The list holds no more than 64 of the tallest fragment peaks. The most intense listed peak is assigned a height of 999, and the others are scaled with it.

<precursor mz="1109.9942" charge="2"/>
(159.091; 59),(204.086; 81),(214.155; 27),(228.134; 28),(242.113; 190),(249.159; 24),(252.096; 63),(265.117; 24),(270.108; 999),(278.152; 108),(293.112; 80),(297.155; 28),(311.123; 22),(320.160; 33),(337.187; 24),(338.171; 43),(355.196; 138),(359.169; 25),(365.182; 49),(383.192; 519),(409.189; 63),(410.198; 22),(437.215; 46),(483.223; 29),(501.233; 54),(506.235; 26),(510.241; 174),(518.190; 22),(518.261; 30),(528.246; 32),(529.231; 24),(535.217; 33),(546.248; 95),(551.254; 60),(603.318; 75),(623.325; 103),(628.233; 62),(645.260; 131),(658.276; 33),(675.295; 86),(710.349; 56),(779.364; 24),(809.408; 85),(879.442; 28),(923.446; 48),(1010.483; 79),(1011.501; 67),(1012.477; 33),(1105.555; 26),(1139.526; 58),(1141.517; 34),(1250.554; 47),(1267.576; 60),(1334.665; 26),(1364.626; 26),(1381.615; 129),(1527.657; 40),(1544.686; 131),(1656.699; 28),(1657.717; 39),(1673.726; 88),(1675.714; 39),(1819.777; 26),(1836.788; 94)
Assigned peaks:
y2 278.15
y3 409.19
y4 510.24
y5 623.33
y6 809.41
y7 923.45
y8 1010.48
y9 1139.53
y10 1267.58
y11 1381.62
y12 1544.69
y13 1673.73
y14 1836.79
b2 270.11
b3 383.19
b4 546.25
b5 675.30
y10-17 1250.55
y12-17 1527.66
y13-17 1656.70
y14-17 1819.78
b2-18 252.10
b3-18 365.18
b4-18 528.25
b4-17 529.23
b5-17 658.28
a2 242.11
a3 355.20
a4 518.26
internal NI 228.13
internal YE-28 265.12
internal YE 293.11
internal EYNQ 535.22
Imm-W 159.09
Best match: [Delta:H(2)C(2)]-ENIYEYNQESNWLTMMK
Est. probability: 85%
Runners-up: none
Modifications: an acetaldehyde adduct on the N-terminus
Monoisotopic mass: 2217.9711 Da
Precursor error: +1.2 ppm
Explained intensity: 76%
Protein: Larval serum protein 1 alpha chain (Lsp1alpha, P11995)
Position in protein: 274-290
Protein's organism: Drosophila melanogaster
Observed mass: 2217.974 Da

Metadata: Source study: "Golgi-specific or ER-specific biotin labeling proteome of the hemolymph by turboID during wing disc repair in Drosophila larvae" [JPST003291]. The analysed material came from Drosophila melanogaster. Experimental condition: material: larval hemolymph; genotype: fat body Mgat2-V5-TurboID (Golgi-targeted); treatment: wing disc ablation. Proteolytic enzyme: trypsin. Recorded with HCD fragmentation (instrument: Q Exactive).